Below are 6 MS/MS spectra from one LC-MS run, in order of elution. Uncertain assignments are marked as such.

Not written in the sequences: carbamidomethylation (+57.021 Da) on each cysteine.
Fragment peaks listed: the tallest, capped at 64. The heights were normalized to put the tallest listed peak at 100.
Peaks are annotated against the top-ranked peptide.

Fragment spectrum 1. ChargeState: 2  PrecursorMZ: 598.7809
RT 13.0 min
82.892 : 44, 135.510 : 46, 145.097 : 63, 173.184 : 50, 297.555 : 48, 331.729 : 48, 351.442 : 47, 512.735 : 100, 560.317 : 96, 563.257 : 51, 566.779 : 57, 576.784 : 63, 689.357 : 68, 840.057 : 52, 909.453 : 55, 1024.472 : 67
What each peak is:
560.317  y5+
689.357  y6+
909.453  y8+
1024.472  y9+
512.735  y9++
563.257  y10++
145.097  a2+
Potential peptides:
- ATDGYEGAREK | 99%
Chemical formula: C49H77N15O20
Precursor mass error: +0.3 ppm
Organism: Bacillus atrophaeus
Stretches of unproven order: G4-Y5, G7-K11

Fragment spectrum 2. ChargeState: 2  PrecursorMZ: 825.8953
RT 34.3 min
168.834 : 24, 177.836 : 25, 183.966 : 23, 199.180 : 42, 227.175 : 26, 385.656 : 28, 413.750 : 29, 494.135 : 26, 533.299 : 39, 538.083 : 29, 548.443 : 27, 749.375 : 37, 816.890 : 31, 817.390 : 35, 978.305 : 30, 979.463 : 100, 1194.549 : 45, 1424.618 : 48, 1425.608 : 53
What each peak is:
533.299  y4+
749.375  y6+
979.463  y8+
1194.549  y10+
1424.618  y12+
227.175  b2+
199.180  a2+
816.890  parent-H2O++
817.390  parent-NH3++
Potential peptides:
- LLDDSQTETDETKR | 90%
Chemical formula: C66H111N19O30
Precursor mass error: +1.0 ppm
Organism: Bacillus atrophaeus
Stretches of unproven order: S5-Q6, T7-E8, T9-D10, E11-R14

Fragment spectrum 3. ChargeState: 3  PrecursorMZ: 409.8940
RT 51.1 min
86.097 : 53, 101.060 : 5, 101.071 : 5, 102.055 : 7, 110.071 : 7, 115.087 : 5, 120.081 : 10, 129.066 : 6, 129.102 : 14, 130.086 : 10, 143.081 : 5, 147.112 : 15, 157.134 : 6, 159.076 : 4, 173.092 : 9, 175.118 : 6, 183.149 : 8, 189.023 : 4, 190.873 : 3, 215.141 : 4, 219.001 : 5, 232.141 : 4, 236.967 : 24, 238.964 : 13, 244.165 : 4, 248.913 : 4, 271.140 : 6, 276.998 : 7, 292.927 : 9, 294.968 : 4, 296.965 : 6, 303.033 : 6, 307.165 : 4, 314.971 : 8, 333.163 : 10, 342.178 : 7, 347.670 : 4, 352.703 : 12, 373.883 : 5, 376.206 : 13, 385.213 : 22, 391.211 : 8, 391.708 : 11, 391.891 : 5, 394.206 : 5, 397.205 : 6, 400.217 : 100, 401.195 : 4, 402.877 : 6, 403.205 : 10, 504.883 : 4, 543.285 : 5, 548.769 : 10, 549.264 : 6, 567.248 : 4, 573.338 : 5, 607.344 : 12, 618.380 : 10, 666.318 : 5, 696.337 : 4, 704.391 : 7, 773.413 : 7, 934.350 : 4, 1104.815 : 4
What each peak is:
147.112  y1+
573.338  y5+
773.413  y7+
129.066  b2+
271.140  b4+
342.178  b5+
129.102  y1-H2O+
130.086  y1-NH3+
101.071  a2+
86.097  imm L/I
102.055  imm E
Potential peptides:
- GAAAAIAENQALK | 99%
Chemical formula: C52H90N16O18
Precursor mass error: -1.4 ppm
Organism: Bacillus atrophaeus
Stretches of unproven order: G1-A2, A7-E8, N9-L12

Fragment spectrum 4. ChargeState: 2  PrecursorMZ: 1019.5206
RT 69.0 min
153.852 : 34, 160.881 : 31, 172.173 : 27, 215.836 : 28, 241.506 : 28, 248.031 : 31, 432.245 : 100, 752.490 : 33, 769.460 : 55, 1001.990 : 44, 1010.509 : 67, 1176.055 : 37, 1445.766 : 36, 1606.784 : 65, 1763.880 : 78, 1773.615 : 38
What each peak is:
432.245  y4+
769.460  b6+
1606.784  b13+
1010.509  parent-H2O++
Potential peptides:
- RLEKLEEISESYEGVEK | 60%
- other | 40%

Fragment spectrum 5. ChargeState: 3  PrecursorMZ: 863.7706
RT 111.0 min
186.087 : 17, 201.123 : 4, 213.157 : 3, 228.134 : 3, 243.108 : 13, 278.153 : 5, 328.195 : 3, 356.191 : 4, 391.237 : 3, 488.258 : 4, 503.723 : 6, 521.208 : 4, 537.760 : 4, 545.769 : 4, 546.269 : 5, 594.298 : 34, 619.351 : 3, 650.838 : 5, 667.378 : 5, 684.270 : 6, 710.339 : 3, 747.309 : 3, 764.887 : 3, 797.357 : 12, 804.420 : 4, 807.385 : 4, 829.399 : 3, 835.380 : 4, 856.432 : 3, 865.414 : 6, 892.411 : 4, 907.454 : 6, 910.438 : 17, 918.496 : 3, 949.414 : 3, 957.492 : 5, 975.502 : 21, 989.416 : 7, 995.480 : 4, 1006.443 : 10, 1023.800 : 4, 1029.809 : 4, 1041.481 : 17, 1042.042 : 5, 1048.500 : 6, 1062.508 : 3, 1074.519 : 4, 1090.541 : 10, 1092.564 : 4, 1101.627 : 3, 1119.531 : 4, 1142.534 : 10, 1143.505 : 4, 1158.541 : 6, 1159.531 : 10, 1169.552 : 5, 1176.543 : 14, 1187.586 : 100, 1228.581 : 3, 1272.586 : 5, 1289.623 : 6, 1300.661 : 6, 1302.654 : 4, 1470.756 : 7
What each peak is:
278.153  y2+
391.237  y3+
667.378  y5+
918.496  y8+
975.502  y9+
488.258  y9++
1090.541  y10+
545.769  y10++
1187.586  y11+
594.298  y11++
1300.661  y12+
650.838  y12++
1470.756  y14+
186.087  b2+
243.108  b3+
356.191  b4+
835.380  b8+
949.414  b9+
1006.443  b10+
1119.531  b11+
1176.543  b12+
1289.623  b13+
989.416  b10-NH3+
1158.541  b12-H2O+
1159.531  b12-NH3+
1272.586  b13-NH3+
328.195  a4+
807.385  a8+
228.134  GIG internal
521.208  PDGGGH internal
Potential peptides:
- NAGLAM[Oxidation]NFNGIGLIPDGGGHYLLMK | 99%
Chemical formula: C115H181N31O33S2
Precursor mass error: +0.8 ppm
Organism: Bacillus atrophaeus
Stretches of unproven order: N1-A2, A5-F8, G18-H20, Y21-L22, M24-K25

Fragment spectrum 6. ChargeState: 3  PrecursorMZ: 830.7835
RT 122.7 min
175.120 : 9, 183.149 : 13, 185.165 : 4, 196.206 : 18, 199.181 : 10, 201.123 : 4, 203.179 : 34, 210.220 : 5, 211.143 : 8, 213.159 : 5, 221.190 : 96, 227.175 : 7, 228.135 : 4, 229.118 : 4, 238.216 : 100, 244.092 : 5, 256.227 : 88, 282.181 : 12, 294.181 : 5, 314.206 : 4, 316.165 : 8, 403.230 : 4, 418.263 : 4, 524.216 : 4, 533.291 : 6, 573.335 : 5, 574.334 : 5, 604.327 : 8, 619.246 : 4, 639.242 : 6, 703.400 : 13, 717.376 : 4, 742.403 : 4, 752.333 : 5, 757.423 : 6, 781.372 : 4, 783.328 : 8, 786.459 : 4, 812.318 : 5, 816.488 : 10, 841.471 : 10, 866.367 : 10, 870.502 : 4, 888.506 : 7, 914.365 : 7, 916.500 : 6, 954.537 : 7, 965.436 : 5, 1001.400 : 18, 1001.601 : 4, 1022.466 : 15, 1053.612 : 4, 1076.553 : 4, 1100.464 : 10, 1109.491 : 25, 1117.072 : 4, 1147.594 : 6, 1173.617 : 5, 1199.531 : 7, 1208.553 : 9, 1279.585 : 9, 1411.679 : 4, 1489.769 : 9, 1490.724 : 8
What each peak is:
524.216  y4+
639.242  y5+
752.333  y6+
866.367  y7+
965.436  y8+
1022.466  y9+
1109.491  y10+
1208.553  y11+
1279.585  y12+
888.506  b9+
1001.601  b10+
316.165  b3-H2O+
757.423  b8-H2O+
870.502  b9-H2O+
Potential peptides:
- FSVLTAVGLLPIAVSGVNIDDMMK | 90%
Chemical formula: C112H188N26O33S2
Precursor mass error: +0.5 ppm
Organism: Bacillus atrophaeus
Stretches of unproven order: F1-L9, P11-I12, D21-K24
Apparently also in the isolation window: GYAMNVAETASTFAEMIVADATVK (3+, m/z 830.74): y4+ 418.263, y5+ 533.291, y6+ 604.327, y10+ 1076.553, y11+ 1147.594

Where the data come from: Sample species: Bacillus atrophaeus ATCC 9372. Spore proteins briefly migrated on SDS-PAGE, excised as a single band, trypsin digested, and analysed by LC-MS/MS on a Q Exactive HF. Sample details: strain: ATCC 9372; material: spores; extract: SDS-PAGE single band, trypsin digest. Digestion enzyme: trypsin. Note that the instrument was Q Exactive HF.